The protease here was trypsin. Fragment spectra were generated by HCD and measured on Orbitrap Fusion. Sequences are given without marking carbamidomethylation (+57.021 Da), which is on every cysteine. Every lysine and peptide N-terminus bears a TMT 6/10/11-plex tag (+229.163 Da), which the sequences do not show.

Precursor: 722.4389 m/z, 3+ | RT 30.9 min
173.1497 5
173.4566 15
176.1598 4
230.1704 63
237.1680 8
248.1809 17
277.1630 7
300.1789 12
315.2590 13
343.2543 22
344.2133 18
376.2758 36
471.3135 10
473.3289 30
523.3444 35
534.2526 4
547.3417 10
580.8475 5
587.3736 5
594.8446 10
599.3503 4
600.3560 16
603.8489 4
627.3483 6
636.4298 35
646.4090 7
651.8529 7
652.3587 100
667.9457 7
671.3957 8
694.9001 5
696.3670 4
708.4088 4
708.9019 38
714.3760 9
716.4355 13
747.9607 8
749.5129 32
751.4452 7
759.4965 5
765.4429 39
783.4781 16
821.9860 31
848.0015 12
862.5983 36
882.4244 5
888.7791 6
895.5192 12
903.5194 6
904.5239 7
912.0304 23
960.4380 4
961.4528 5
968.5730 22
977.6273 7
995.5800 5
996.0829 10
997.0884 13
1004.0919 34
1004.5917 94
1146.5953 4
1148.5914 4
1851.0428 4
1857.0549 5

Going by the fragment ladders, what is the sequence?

The uncharged mass of the precursor at m/z 722.4389 (3+) is 2164.295 Da.

Starting from water plus a proton (19.018), the y series reads from the C-terminus:
y1 376.2758: +357.2580 = K(+229.16)
y2 523.3444: +147.0686 = F
y3 636.4298: +113.0854 = L/I
y4 749.5129: +113.0831 = L/I
y5 862.5983: +113.0854 = L/I
y6 977.6273: +115.0290 = D
Step from the last y ion to MH+: 1187.67 = a gap, left open

b ladder (N-terminus first), start = proton (1.007):
b1 343.2543: +342.2470 = L/I with the terminal +229.16
b2 471.3135: +128.0592 = Q
b3 600.3560: +129.0425 = E
b4 671.3957: +71.0397 = A

b 671.3957 plus y 977.6273 differs from the neutral mass plus two protons by 517.29 = a gap that may be C(+57.02) + K(+229.16) (this step gives no order)

These singly charged ions give only part of the sequence: LQEA[517.29]DLLLFK. L stands for leucine or isoleucine, which have the same mass.

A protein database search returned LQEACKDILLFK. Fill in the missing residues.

C(+57.02)K(+229.16) accounts for the 517.29 gap (calc. 517.289).
Peptide mass: 2164.290 Da (calculated).

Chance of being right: 0.99
Peak identities: y1 (376.2758); y2 (523.3444); y3 (636.4298); y4 (749.5129); y5 (862.5983); y6 (977.6273); y7²⁺ (667.9457); y8²⁺ (747.9607); y9²⁺ (783.4781); y10²⁺ (848.0015); y11²⁺ (912.0304); b1 (343.2543); b2 (471.3135); b3 (600.3560); b4 (671.3957); b6²⁺ (594.8446); b7²⁺ (652.3587); b8²⁺ (708.9019); b9²⁺ (765.4429); b10²⁺ (821.9860); b11²⁺ (895.5192); y11-NH3²⁺ (903.5194); a1 (315.2590); p-H2O³⁺ (716.4355); whole tag (230.1704)
Another precursor seems to contribute: TYSWDNAQVILVGNK [z=3] - y3 (547.3417); y4 (646.4090); y5 (759.4965); b5 (882.4244)